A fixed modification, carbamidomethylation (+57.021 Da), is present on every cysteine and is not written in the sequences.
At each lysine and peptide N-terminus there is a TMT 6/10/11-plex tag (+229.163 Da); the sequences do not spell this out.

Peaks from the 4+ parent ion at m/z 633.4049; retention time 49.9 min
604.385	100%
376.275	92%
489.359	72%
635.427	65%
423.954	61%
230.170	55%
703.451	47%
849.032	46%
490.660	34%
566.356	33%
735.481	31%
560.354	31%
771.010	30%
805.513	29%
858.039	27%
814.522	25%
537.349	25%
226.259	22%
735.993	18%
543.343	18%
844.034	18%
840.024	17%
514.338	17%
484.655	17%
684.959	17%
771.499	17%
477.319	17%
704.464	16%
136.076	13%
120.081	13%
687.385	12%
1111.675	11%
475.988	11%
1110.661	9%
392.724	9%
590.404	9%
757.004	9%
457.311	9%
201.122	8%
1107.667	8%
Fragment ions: y1 (376.275), y2 (489.359), y3 (604.385), y4 (703.451), b5 2+ (635.427), b5 3+ (423.954), b6 2+ (684.959), b7 2+ (735.481), b7 3+ (490.660), b8 2+ (771.010), b8 3+ (514.338), b9 2+ (814.522), b9 3+ (543.343), b10 2+ (858.039), b9-H2O 2+ (805.513), b10-H2O 2+ (849.032), int(VT) (201.122), tag ion (230.170)
Candidate: KKPLDVTASSLVDLK - almost certain
Mods: only the fixed ones; Molecular formula: C104[13C]16H208N22[15N]4O31; Error: -0.5 ppm; Bonds covered: 10 of 14; Protein: Coiled-coil domain-containing protein 174 (CCDC174, Q6PII3); Protein positions: 5-19; Taxon: Homo sapiens

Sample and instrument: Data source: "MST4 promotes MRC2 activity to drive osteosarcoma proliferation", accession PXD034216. The sample was taken from Homo sapiens. Enzymatic digestion was performed using trypsin. Measured on Orbitrap Fusion (HCD).